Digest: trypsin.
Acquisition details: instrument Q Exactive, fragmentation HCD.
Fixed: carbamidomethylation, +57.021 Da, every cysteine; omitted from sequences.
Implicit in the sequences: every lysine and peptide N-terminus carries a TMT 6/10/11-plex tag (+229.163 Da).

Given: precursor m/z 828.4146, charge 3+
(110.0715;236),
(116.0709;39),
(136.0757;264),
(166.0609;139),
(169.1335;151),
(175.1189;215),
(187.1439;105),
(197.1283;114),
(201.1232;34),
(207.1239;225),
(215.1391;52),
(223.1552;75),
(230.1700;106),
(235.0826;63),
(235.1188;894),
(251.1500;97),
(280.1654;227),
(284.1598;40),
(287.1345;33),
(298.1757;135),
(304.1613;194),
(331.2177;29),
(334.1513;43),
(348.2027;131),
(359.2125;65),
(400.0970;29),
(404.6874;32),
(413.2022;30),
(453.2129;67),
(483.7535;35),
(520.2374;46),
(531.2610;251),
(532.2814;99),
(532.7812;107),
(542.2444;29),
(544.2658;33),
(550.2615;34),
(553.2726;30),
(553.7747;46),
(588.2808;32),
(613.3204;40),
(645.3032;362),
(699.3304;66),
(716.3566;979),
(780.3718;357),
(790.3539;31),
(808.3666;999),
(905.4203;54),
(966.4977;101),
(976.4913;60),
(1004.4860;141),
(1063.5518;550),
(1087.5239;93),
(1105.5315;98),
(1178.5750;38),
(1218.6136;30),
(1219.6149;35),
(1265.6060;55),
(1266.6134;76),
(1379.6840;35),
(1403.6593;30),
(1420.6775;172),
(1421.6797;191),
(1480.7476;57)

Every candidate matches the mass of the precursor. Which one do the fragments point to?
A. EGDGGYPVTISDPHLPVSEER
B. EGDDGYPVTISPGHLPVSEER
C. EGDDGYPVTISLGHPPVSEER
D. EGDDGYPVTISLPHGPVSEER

Option A, EGDGGYPVTISDPHLPVSEER. In terms of matched b and y ions, the counts are 20 for A, 8 for B, 6 for C and 6 for D.

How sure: near certain, 99%
Peaks accounted for: 808.3666 [b6+] | 716.3566 [y6+] | 235.1188 [int. PH] | 1063.5518 [y9+] | 645.3032 [b5+] | 780.3718 [a6+] | 136.0757 [imm Y] | 531.2610 [b3+] | 110.0715 [imm H] | 280.1654 [int. PVT-H2O] | 207.1239 [int. PH-CO] | 175.1189 [y1+] | 304.1613 [y2+] | 1421.6797 [b12+ 13C] | 1420.6775 [b12+] | 169.1335 [int. PV-CO] | 1004.4860 [b8+] | 298.1757 [int. PVT] | 348.2027 [int. PHL] | 197.1283 [int. PV] | 532.7812 [y9++ 13C] | 230.1700 [tag ion] | 187.1439 [int. TI-CO] | 966.4977 [y8+] | 532.2814 [y9++] | 1105.5315 [b9+] | 251.1500 [int. HL] | 1087.5239 [b9-H2O+] | 1266.6134 [y11+ 13C] | 223.1552 [int. HL-CO] | 699.3304 [y6-NH3+] | 359.2125 [b1+] | 976.4913 [a8+] | 1265.6060 [y11+] | 905.4203 [b7+] | 215.1391 [int. TI] | 520.2374 [y4+] | 613.3204 [int. PVTISD] | 284.1598 [int. PVS] | 1178.5750 [y10+] | 1219.6149 [b10+ 13C] | 483.7535 [y8++] | 201.1232 [int. VT] | 287.1345 [y2-NH3+] | 588.2808 [b4+] | 790.3539 [b6-H2O+] | 1218.6136 [b10+] | 413.2022 [int. ISDP] | 331.2177 [a1+] | 542.2444 [int. PVSEE]